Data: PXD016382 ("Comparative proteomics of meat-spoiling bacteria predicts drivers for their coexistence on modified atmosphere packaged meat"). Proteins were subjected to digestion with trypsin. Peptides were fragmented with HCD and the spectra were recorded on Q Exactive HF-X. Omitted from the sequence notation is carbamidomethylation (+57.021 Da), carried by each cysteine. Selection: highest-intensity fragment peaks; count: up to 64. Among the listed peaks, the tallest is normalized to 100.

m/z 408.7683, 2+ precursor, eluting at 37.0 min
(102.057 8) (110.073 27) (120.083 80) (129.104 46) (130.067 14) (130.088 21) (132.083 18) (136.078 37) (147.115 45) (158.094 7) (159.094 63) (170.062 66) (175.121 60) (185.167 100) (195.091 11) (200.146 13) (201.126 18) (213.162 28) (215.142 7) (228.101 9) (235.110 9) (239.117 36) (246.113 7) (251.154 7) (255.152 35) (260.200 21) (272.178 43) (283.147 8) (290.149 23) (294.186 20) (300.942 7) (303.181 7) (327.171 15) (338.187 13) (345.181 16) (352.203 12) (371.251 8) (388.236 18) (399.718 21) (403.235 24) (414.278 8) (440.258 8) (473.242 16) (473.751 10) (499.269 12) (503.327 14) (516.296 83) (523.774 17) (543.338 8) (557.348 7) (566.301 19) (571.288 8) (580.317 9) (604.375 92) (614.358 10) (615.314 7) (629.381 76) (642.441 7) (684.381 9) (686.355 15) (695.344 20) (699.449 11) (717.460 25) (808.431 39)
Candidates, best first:
1. VLTGSVLK	0.50
2. VLTGSVIK	0.50
Observed mass: 815.522 Da
Peak labels under the best match:
147.115  y1
260.200  y2
503.327  y5
604.375  y6
717.460  y7
213.162  b2
129.104  y1-H2O
130.088  y1-NH3
215.142  y4-NH3^2
699.449  y7-H2O
440.258  b5-H2O
185.167  a2
228.101  internal TGS-H2O
246.113  internal TGS
345.181  internal TGSV